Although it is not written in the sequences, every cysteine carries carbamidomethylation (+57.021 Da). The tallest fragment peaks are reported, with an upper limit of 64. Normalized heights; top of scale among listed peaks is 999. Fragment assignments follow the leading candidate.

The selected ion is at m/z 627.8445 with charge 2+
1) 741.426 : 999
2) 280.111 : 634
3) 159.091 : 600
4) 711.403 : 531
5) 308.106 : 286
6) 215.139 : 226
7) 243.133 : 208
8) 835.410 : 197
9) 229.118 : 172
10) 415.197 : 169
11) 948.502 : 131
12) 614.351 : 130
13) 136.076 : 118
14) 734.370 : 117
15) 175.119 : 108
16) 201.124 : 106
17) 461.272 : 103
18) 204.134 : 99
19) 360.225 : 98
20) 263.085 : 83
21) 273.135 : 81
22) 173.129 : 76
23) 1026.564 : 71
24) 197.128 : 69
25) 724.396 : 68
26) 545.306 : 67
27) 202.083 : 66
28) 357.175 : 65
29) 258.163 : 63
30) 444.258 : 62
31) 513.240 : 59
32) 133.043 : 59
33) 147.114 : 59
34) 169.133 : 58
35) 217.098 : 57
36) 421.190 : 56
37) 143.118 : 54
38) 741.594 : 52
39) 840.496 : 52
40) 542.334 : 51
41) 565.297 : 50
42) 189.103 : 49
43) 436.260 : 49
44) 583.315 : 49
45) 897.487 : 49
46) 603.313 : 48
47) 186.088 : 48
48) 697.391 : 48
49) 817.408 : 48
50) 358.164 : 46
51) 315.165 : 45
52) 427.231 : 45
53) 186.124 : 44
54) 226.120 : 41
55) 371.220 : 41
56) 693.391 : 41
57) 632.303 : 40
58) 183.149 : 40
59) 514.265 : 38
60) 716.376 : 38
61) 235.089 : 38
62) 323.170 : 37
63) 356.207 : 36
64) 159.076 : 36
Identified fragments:
* 175.12 = y(1)+ +R
* 444.26 = y(4)+ +PAT
* 545.31 = y(5)+ +T
* 741.43 = y(7)+ +PV
* 371.22 = y(7)++
* 840.50 = y(8)+ +V
* 1026.56 = y(9)+ +W
* 229.12 = b(2)+ +VE
* 415.20 = b(3)+ +W
* 514.27 = b(4)+ +V
* 427.23 = y(4)-NH3+
* 724.40 = y(7)-NH3+
* 201.12 = a(2)+
* 159.09 = imm W
Leading candidate: VEWVPVTPATR
P(correct): 0.99
Not ruled out: none
Chemical formula: C58H91N15O16 | Calculated mass: 1253.6768 Da | Precursor error: -1.9 ppm | Share of listed intensity explained: 35% | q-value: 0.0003 | Organism: Cupriavidus metallidurans

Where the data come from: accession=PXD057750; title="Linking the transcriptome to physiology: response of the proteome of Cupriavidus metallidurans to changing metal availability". Taxon: Cupriavidus metallidurans CH34. Recorded for this sample: medium: Tris-buffered mineral salt medium with sodium gluconate. The digesting enzyme was trypsin. Tandem mass spectra were obtained on Orbitrap Exploris 480 by means of HCD fragmentation.